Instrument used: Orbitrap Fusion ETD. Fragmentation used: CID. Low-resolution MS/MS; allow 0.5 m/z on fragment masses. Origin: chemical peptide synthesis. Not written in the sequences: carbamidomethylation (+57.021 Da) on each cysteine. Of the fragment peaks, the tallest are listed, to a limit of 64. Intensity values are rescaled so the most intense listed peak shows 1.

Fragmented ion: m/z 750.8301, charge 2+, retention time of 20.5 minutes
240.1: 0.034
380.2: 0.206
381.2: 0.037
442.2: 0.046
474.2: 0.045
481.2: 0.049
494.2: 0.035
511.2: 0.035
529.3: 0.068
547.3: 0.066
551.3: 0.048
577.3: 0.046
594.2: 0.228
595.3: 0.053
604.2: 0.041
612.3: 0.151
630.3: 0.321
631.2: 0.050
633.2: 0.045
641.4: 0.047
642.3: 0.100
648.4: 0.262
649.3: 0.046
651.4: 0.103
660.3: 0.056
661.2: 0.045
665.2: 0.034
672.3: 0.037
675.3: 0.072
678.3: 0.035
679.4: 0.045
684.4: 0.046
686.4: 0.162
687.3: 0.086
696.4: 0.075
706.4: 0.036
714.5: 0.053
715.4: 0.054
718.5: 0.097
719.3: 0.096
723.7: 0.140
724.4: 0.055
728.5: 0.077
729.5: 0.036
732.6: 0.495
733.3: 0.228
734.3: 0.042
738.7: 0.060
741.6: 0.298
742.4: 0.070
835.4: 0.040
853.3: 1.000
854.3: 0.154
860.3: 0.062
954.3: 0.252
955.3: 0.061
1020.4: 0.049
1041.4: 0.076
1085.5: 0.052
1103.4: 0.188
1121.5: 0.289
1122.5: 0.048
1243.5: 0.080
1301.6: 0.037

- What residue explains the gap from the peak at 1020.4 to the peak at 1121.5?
  For a gap of 101.1, the match is threonine (T), with residue mass 101.0.

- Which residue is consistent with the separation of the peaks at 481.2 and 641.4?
  Gap 160.2: cysteine (C) with carbamidomethylation, residue mass 160.0.

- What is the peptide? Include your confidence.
  EKTTSTPDCTPTY
Certainty: very strong, 99%
Runners-up: none close

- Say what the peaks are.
  240.1 b2-H2O+; 380.2 y3+; 381.2 y3+ isotope; 442.2 b4-H2O+; 481.2 y4+; 529.3 b5-H2O+; 547.3 b5+; 630.3 b6-H2O+; 641.4 y5+; 648.4 b6+; 649.3 b6+ isotope; 651.4 b12-H2O++; 686.4 y12++; 741.6 parent-H2O++; 835.4 y7-H2O+; 853.3 y7+; 854.3 y7+ isotope; 860.3 b8+; 954.3 y8+; 955.3 y8+ isotope; 1020.4 b9+; 1041.4 y9+; 1103.4 b10-H2O+; 1121.5 b10+; 1122.5 b10+ isotope; 1243.5 y11+; 1301.6 b12-H2O+